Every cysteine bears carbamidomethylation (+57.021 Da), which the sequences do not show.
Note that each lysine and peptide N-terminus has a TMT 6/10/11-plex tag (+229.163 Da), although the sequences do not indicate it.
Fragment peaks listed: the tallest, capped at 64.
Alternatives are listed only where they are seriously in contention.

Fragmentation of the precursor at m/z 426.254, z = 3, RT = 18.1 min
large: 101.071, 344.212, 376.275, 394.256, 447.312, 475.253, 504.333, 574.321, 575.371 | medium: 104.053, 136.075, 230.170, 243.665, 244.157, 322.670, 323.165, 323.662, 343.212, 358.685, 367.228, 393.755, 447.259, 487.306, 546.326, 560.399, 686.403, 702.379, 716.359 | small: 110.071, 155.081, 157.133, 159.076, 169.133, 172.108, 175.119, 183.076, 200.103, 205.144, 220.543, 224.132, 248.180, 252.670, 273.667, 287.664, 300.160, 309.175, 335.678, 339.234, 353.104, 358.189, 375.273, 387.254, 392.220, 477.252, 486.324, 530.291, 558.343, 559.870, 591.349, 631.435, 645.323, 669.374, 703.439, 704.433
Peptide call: NMVQAQK 0.99
Modifications: only the fixed ones; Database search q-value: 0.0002; Protein match: Adenylate kinase (adk, A0A6P1ZIH6); Residues: 88-94; Species: Oceanidesulfovibrio marinus; Precursor neutral mass: 1275.740 Da
Interpreted peaks:
101.071: imm Q
104.053: imm M
172.108: int. QA-CO
200.103: int. QA
230.170: whole tag
244.157: y2-NH3(2+)
252.670: y2(2+)
344.212: b1
376.275: y1
447.259: a2
475.253: b2
486.324: y2-H2O
487.306: y2-NH3
504.333: y2
546.326: a3
558.343: y3-NH3
574.321: b3
575.371: y3
686.403: y4-NH3
702.379: b4

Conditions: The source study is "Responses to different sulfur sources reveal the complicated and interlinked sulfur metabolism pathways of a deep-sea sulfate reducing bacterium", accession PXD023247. The biological material was derived from Oceanidesulfovibrio marinus. Proteins were subjected to digestion with trypsin. Spectra from Q Exactive Plus, fragmentation method HCD.